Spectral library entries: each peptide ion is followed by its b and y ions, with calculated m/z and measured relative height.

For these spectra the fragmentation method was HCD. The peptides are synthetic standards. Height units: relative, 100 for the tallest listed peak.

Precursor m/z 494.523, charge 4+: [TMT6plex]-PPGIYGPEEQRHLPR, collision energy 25
175.119 / 2 = y1+
272.172 / 2 = y2+
387.876 / 24 = y9+++
403.741 / 3 = y6++
406.883 / 16 = y10+++
461.237 / 36 = y11+++
468.262 / 8 = y7++
481.297 / 58 = b3+
522.315 / 1 = y4+
532.783 / 4 = y8++
581.310 / 62 = y9++
594.381 / 82 = b4+
609.821 / 100 = y10++
691.352 / 83 = y11++
747.894 / 2 = y12++
757.445 / 7 = b5+
776.405 / 3 = y13++
814.466 / 5 = b6+

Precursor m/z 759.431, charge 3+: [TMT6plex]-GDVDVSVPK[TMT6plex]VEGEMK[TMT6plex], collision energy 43
287.192 / 8 = b1+
376.276 / 25 = y1+
402.219 / 59 = b2+
501.287 / 13 = b3+
507.316 / 16 = y2+
616.314 / 100 = b4+
636.359 / 3 = y3+
678.400 / 6 = b9++
688.405 / 15 = y8++
693.380 / 15 = y4+
715.382 / 22 = b5+
792.456 / 2 = b11++
802.414 / 33 = b6+
822.423 / 13 = y5+
885.488 / 2 = b13++
901.483 / 10 = b7+
921.491 / 6 = y6+
1375.802 / 1 = y8+

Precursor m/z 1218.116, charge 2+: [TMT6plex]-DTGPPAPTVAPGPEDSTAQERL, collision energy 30
288.203 / 16 = y2+
345.197 / 46 = b1+
417.246 / 6 = y3+
446.245 / 31 = b2+
503.266 / 44 = b3+
545.304 / 7 = y4+
600.319 / 22 = b4+
616.341 / 6 = y5+
650.312 / 1 = y12++
697.372 / 6 = b5+
717.389 / 4 = y6+
768.409 / 100 = b6+
804.421 / 75 = y7+
834.415 / 4 = y16++
865.462 / 2 = b7+
919.448 / 13 = y8+
966.509 / 16 = b8+
966.987 / 57 = y19++
995.497 / 6 = y20++
1046.021 / 3 = y21++
1065.578 / 50 = b9+
1136.615 / 85 = b10+
1145.543 / 8 = y10+
1152.569 / 15 = b21++
1202.565 / 11 = y11+
1233.668 / 2 = b11+
1290.689 / 4 = b12+
1299.618 / 87 = y12+
1370.655 / 33 = y13+
1469.723 / 5 = y14+
1516.785 / 3 = b14+
1570.771 / 2 = y15+
1631.811 / 12 = b15+
1667.823 / 28 = y16+
1738.861 / 2 = y17+
1835.913 / 4 = y18+
1932.966 / 3 = y19+
1989.988 / 3 = y20+

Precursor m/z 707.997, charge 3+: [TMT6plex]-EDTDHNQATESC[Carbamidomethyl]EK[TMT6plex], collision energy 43
359.213 / 6 = b1+
376.276 / 25 = y1+
414.190 / 42 = b5++
471.212 / 58 = b6++
474.240 / 19 = b2+
505.318 / 12 = y2+
535.241 / 21 = b7++
570.760 / 4 = b8++
575.287 / 5 = b3+
665.349 / 15 = y3+
690.314 / 100 = b4+
752.381 / 27 = y4+
827.373 / 12 = b5+
881.424 / 8 = y5+
941.416 / 4 = b6+
982.471 / 16 = y6+
1053.508 / 10 = y7+

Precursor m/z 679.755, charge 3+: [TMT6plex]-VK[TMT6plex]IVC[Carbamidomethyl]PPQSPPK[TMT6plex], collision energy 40
237.168 / 5 = y2++
285.694 / 19 = y3++
329.239 / 14 = b1+
343.752 / 37 = b2++
376.276 / 73 = y1+
400.294 / 55 = b3++
441.766 / 5 = y6++
449.828 / 52 = b4++
473.328 / 84 = y2+
490.292 / 19 = y7++
529.843 / 89 = b5++
570.381 / 100 = y3+
578.370 / 11 = b6++
657.413 / 57 = y4+
686.497 / 40 = b2+
690.926 / 6 = b8++
734.442 / 2 = b9++
785.472 / 8 = y5+
799.581 / 34 = b3+
882.525 / 22 = y6+
898.649 / 28 = b4+
979.577 / 17 = y7+
1058.680 / 20 = b5+
1139.608 / 4 = y8+

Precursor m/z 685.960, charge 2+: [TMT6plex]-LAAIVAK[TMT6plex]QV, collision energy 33
246.145 / 2 = y2+
343.254 / 100 = b1+
414.291 / 65 = b2+
479.318 / 2 = y7++
485.328 / 59 = b3+
563.392 / 22 = b7++
598.413 / 51 = b4+
603.403 / 21 = y3+
627.421 / 10 = b8++
674.440 / 40 = y4+
697.481 / 31 = b5+
768.518 / 12 = b6+
773.508 / 32 = y5+
886.592 / 11 = y6+
957.629 / 10 = y7+
1028.667 / 14 = y8+

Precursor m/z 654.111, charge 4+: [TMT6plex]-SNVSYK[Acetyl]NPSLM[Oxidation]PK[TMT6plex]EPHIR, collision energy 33
175.119 / 10 = y1+
431.245 / 14 = b2+
475.761 / 7 = b6++
517.296 / 30 = y11+++
522.315 / 17 = y4+
530.314 / 27 = b3+
553.338 / 28 = y7++
555.310 / 3 = y12+++
617.346 / 45 = b4+
626.855 / 12 = y8++
655.029 / 14 = b13+++
683.397 / 12 = y9++
726.913 / 16 = y10++
775.440 / 100 = y11++
780.409 / 32 = b5+
832.461 / 36 = y12++
917.514 / 9 = y13++
950.514 / 15 = b6+
1064.557 / 12 = b7+
1105.668 / 5 = y7+

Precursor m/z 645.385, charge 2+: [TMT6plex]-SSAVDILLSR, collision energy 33
175.119 / 42 = y1+
262.151 / 7 = y2+
317.202 / 19 = b1+
375.235 / 5 = y3+
404.234 / 9 = b2+
475.271 / 11 = b3+
488.319 / 4 = y4+
574.340 / 9 = b4+
601.403 / 100 = y5+
689.367 / 97 = b5+
716.430 / 5 = y6+
802.451 / 21 = b6+
815.499 / 4 = y7+
886.536 / 5 = y8+
915.535 / 17 = b7+
973.568 / 8 = y9+
1028.619 / 5 = b8+
1115.651 / 4 = b9+

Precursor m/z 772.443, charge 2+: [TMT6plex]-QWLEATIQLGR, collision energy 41
175.119 / 61 = y1+
232.140 / 12 = y2+
344.211 / 2 = y6++
345.224 / 10 = y3+
358.229 / 100 = b1+
473.283 / 14 = y4+
544.308 / 43 = b2+
586.367 / 16 = y5+
657.392 / 39 = b3+
687.415 / 14 = y6+
786.435 / 51 = b4+
857.472 / 33 = b5+
887.495 / 25 = y8+
958.520 / 35 = b6+
1000.579 / 29 = y9+
1071.604 / 6 = b7+
1186.658 / 33 = y10+
1199.662 / 6 = b8+
1369.768 / 16 = b10+

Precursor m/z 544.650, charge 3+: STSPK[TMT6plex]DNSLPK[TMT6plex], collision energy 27
189.087 / 1 = b2+
237.168 / 12 = y2++
293.710 / 1 = y3++
376.276 / 3 = y1+
473.328 / 100 = y2+
480.253 / 2 = b7++
523.769 / 6 = b8++
580.311 / 8 = b9++
586.413 / 7 = y3+
673.445 / 6 = y4+
678.916 / 9 = y8++
722.432 / 6 = y9++
787.488 / 1 = y5+
845.457 / 1 = b6+
1159.616 / 2 = b9+

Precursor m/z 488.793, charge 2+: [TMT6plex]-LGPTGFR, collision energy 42
175.119 / 100 = y1+
289.158 / 1 = y5++
322.187 / 7 = y2+
343.254 / 48 = b1+
379.209 / 10 = y3+
400.276 / 75 = b2+
480.257 / 3 = y4+
497.328 / 3 = b3+
577.309 / 9 = y5+
598.376 / 17 = b4+
634.331 / 32 = y6+
655.398 / 31 = b5+